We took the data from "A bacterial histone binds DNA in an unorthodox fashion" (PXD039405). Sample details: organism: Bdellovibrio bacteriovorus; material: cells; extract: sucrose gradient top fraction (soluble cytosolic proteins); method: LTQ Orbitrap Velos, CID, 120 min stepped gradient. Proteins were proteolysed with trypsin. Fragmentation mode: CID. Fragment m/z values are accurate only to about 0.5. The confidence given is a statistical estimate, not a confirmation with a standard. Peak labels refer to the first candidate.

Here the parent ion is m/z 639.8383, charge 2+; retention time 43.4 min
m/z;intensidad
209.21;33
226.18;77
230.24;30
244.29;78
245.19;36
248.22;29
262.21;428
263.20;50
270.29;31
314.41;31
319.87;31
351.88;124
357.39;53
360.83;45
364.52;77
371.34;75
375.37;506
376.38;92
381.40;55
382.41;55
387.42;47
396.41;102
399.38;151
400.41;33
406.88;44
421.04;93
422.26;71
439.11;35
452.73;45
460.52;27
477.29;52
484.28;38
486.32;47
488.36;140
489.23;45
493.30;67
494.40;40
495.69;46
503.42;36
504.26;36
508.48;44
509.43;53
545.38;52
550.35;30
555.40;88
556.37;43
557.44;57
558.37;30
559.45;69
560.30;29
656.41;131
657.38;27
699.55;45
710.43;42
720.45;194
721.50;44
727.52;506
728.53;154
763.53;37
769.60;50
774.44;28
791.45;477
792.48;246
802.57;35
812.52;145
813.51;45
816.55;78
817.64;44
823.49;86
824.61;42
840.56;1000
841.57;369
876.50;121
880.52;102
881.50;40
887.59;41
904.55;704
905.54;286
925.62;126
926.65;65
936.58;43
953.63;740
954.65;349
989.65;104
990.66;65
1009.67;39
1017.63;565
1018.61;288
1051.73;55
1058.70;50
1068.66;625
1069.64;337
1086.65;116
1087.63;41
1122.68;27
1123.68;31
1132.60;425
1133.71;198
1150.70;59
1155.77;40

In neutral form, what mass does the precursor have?
M = (m/z − 1.00728) × 2 = 1277.662 Da.

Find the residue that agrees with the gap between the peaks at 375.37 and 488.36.
The gap amounts to 112.99; the matching residue is leucine or isoleucine (L/I) at residue mass 113.08.

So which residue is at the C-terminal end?
Lysine, written K.

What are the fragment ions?
y2-H2O at 244.29; y2 at 262.21; b2 at 270.29; y3-H2O at 357.39; a3 at 371.34; y3 at 375.37; y3 iso1 at 376.38; b3-H2O at 381.40; b7²⁺ at 396.41; b3 at 399.38; b3 iso1 at 400.41; b4 at 486.32; y4 at 488.36; y4 iso1 at 489.23; a5 at 545.38; b5-H2O at 555.40; y5 at 559.45; y5 iso1 at 560.30; b6 at 720.45; b6 iso1 at 721.50; b7-NH3 at 774.44; b7 at 791.45; b7 iso1 at 792.48; a8 at 876.50; y8 at 880.52; y8 iso1 at 881.50; b8-NH3 at 887.59; b8 at 904.55; b8 iso1 at 905.54; a9 at 989.65; b9 at 1017.63; b9 iso1 at 1018.61; y10 at 1122.68; b10 at 1132.60; b10 iso1 at 1133.71

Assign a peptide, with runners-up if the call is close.
1) RIESSM(ox)AIIDK (confidence 0.99)

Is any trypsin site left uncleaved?
Yes, 1; the enzyme did not cut after R1.

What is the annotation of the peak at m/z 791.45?
The ion observed at m/z 791.45 is b7. It represents the first 7 residues (RIESSMA), charge 1+.

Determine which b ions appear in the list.
b2, b3, b4, b6, b7, b8, b9 and b10.

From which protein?
Ribose-phosphate pyrophosphokinase (prs, A0A1Z3N6K3, Bdellovibrio bacteriovorus), residues 185 to 195.